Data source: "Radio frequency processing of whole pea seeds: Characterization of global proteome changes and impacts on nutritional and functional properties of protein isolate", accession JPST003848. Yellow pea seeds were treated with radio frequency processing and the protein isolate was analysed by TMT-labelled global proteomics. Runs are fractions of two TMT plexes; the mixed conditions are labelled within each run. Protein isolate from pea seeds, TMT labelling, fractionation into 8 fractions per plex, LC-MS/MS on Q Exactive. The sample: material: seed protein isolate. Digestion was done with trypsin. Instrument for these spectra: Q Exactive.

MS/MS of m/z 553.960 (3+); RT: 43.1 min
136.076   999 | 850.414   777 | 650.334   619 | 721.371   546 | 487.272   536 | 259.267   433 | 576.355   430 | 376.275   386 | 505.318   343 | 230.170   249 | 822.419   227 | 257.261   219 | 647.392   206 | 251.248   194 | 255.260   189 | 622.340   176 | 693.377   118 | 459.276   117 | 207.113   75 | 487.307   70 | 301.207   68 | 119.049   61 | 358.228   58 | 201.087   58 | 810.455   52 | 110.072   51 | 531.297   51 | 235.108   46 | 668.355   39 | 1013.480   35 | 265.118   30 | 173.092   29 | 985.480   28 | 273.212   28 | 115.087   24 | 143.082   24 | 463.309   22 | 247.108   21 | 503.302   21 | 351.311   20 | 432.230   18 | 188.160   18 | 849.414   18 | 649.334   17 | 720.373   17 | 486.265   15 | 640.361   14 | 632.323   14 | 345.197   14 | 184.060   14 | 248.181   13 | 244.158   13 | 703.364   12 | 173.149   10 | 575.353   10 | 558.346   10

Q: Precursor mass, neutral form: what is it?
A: The calculation (m/z − 1.00728) × 3 returns 1658.858 Da.

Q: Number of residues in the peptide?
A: Number of residues: 11.

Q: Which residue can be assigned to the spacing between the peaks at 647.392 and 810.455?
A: The gap is 163.063, which matches tyrosine (Y), residue mass 163.063.

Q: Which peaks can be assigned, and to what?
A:
ion	m/z
y1 +K[TMT6plex]	376.275
y2 +E	505.318
y3 +A	576.355
y4 +A	647.392
y5 +Y	810.455
b1 +[TMT6plex]-A	301.207
b2 +G	358.228
b3 +E	487.272
b4 +Y	650.334
b5 +A	721.371
b6 +E	850.414
b7 +Y	1013.480
y2-H2O	487.307
y2-H2O(2+)	244.158
y3-H2O	558.346
b4-H2O	632.323
b5-H2O	703.364
a1	273.212
a3	459.276
a4	622.340
a5	693.377
a6	822.419
a7	985.480
AA-CO internal	115.087
AA internal	143.082
AE-CO internal	173.092
AE internal	201.087
YA-CO internal	207.113
YA internal	235.108
imm(Y)	136.076
cleaved tag	230.170

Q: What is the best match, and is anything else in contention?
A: [TMT6plex]-AGEYAEYAAEK[TMT6plex]
Confidence in the match: very high, 99%
Lower-ranked matches: none close